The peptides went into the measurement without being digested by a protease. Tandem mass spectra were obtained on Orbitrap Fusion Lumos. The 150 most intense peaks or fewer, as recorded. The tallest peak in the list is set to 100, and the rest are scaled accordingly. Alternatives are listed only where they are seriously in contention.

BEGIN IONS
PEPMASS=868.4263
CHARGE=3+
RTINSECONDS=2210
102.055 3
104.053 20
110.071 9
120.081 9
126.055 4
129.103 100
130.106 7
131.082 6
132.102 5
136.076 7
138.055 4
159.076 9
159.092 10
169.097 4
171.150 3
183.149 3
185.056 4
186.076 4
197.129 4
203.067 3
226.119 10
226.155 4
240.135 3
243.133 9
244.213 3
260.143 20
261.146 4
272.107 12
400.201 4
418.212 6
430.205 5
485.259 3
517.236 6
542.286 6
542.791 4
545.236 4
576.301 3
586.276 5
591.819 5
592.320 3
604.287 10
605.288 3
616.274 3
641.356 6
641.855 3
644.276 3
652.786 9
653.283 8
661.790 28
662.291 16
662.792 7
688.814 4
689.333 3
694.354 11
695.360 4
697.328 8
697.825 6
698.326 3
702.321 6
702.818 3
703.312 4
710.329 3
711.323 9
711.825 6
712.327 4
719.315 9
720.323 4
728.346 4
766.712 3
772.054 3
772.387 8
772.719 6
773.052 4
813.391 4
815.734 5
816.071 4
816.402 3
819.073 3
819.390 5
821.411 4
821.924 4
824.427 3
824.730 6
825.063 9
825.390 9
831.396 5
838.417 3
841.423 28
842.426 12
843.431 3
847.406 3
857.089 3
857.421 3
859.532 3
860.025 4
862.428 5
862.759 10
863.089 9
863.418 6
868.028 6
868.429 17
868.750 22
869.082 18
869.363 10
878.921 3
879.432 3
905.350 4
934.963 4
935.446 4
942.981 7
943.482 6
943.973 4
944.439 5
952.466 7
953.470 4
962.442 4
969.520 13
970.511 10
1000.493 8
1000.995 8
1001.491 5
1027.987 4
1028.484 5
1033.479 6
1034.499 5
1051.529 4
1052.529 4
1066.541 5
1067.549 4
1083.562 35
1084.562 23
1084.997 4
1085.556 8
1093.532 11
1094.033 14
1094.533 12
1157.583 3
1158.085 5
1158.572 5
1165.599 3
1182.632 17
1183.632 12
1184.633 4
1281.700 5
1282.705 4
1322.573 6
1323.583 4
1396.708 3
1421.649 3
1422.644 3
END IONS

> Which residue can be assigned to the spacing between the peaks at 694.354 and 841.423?
The step is 147.069; phenylalanine (F) has residue mass 147.068 and matches it.

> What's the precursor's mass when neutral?
First m/z − 1.00728, then × 3: 2602.257 Da.

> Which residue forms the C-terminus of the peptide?
Residue: leucine or isoleucine (L/I).

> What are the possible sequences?
GTMKWDKDASSDVVNKFRNYEI (near certain)

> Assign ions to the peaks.
* 132.102 = y1 +I
* 694.354 = y5
* 841.423 = y6 +F
* 969.520 = y7 +K
* 485.259 = y7++
* 1083.562 = y8 +N
* 542.286 = y8++
* 1182.632 = y9 +V
* 591.819 = y9++
* 1281.700 = y10 +V
* 641.356 = y10++
* 1396.708 = y11 +D
* 821.411 = y14++ +ASS
* 878.921 = y15++ +D
* 942.981 = y16++ +K
* 1000.493 = y17++ +D
* 1093.532 = y18++ +W
* 1157.583 = y19++ +K
* 772.054 = y19+++
* 815.734 = y20+++ +M
* 159.076 = b2 +GT
* 418.212 = b4 +MK
* 604.287 = b5 +W
* 719.315 = b6 +D
* 847.406 = b7 +K
* 962.442 = b8 +D
* 1033.479 = b9 +A
* 517.236 = b9++
* 1322.573 = b12 +SSD
* 661.790 = b12++
* 1421.649 = b13 +V
* 711.323 = b13++
* 243.133 = y2-H2O
* 1066.541 = y8-NH3
* 1165.599 = y9-NH3
* 272.107 = b3-H2O
* 400.201 = b4-H2O
* 586.276 = b5-H2O
* 944.439 = b8-H2O
* 652.786 = b12-H2O++
* 702.321 = b13-H2O++
* 131.082 = a2
* 576.301 = a5
* 862.428 = precursor-H2O+++
* 862.759 = precursor-NH3+++
* 868.429 = precursor+++
* 185.056 = internal SD-H2O
* 203.067 = internal SD
* 260.143 = internal MK
* 545.236 = internal WDKD
* 102.055 = immonium E
* 104.053 = immonium M
* 120.081 = immonium F
* 136.076 = immonium Y
* 159.092 = immonium W
* 261.146 = internal MK M+1
* 542.791 = y8++ M+1
* 592.320 = y9++ M+1
* 605.288 = b5 M+1
* 641.855 = y10++ M+1
* 653.283 = b12-H2O++ M+1
* 662.291 = b12++ M+1
* 662.792 = b12++ M+2
* 695.360 = y5 M+1
* 702.818 = b13-H2O++ M+1
* 711.825 = b13++ M+1
* 712.327 = b13++ M+2
* 720.323 = b6 M+1
* 772.387 = y19+++ M+1
* 772.719 = y19+++ M+2
* 773.052 = y19+++ M+3
* 816.071 = y20+++ M+1
* 816.402 = y20+++ M+2
* 842.426 = y6 M+1
* 843.431 = y6 M+2
* 863.089 = precursor-NH3+++ M+1
* 863.418 = precursor-NH3+++ M+2
* 943.482 = y16++ M+1
* 1000.995 = y17++ M+1
* 1001.491 = y17++ M+2
* 1067.549 = y8-NH3 M+1
* 1084.562 = y8 M+1
* 1085.556 = y8 M+2
* 1094.033 = y18++ M+1
* 1094.533 = y18++ M+2
* 1158.085 = y19++ M+1
* 1183.632 = y9 M+1
* 1184.633 = y9 M+2
* 1282.705 = y10 M+1
* 1323.583 = b12 M+1
* 1422.644 = b13 M+1